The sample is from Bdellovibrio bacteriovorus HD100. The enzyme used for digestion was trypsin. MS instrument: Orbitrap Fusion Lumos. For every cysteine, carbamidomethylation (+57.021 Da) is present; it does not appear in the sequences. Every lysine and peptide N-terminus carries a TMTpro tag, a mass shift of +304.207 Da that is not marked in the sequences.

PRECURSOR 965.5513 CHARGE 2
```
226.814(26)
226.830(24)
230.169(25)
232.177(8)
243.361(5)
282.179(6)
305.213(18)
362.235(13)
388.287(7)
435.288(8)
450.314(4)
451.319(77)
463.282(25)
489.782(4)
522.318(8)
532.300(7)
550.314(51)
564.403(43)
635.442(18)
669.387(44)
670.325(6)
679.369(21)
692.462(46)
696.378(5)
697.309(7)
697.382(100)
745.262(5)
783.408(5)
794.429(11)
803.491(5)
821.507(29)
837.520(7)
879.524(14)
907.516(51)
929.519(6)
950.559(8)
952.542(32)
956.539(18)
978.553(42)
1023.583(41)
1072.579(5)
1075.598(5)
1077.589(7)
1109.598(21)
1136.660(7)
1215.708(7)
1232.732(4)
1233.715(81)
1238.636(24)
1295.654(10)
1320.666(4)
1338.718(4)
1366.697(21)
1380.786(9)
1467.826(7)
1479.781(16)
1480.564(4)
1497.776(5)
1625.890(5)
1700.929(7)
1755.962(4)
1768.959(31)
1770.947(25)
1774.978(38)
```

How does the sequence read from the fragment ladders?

The precursor has m/z 965.5513 and charge 2+, which gives a neutral mass of 1929.088 Da.

From the C-terminus, the y series, with water plus one proton (19.018) as its origin:
y1 451.319: +432.301 = K(+304.21)
y2 564.403: +113.084 = L/I
y3 635.442: +71.039 = A
y4 692.462: +57.020 = G
y5 821.507: +129.045 = E
y6 952.542: +131.035 = M
y7 1023.583: +71.041 = A
y8 1136.660: +113.077 = L/I
y9 1233.715: +97.055 = P
y10 1380.786: +147.071 = F
y11 1467.826: +87.040 = S
End of the y ladder to MH+: 462.27 = a gap (could be A + S, or G + T, after taking off the terminal +304.21, in either order)

Here is the b series, read from the N-terminus and starting from a proton (1.007):
b1 362.235: +361.228 = G with the terminal +304.21
b2 463.282: +101.047 = T
b3 550.314: +87.032 = S
b4 697.382: +147.068 = F
b5 794.429: +97.047 = P
b6 907.516: +113.087 = L/I
b7 978.553: +71.037 = A
b8 1109.598: +131.045 = M
b9 1238.636: +129.038 = E
b10 1295.654: +57.018 = G
b11 1366.697: +71.043 = A
b12 1479.781: +113.084 = L/I
What is left from the last b ion to MH+ less water: 432.30 = K(+304.21)

Matched peptide: GTSFPIAMEGALK. Calculated mass: 1929.089 Da. The mass differences alone cannot distinguish L from I.

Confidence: 0.99
Labelled peaks:
b4 697.38
y9 1233.72
y1 451.32
b6 907.52
b3 550.31
y4 692.46
a4 669.39
y2 564.40
b7 978.55
y7 1023.58
y6 952.54
y5 821.51
b2 463.28
b9 1238.64
b11 1366.70
b8 1109.60
b4-H2O 679.37
intact tag 305.21
precursor-H2O++ 956.54
y3 635.44
b12 1479.78
a6 879.52
b1 362.24
b5 794.43
b10 1295.65
y10 1380.79
a3 522.32
a2 435.29
a7 950.56
y9-H2O 1215.71
y8 1136.66
b3-H2O 532.30
y11 1467.83
internal-PIA 282.18
y5-H2O 803.49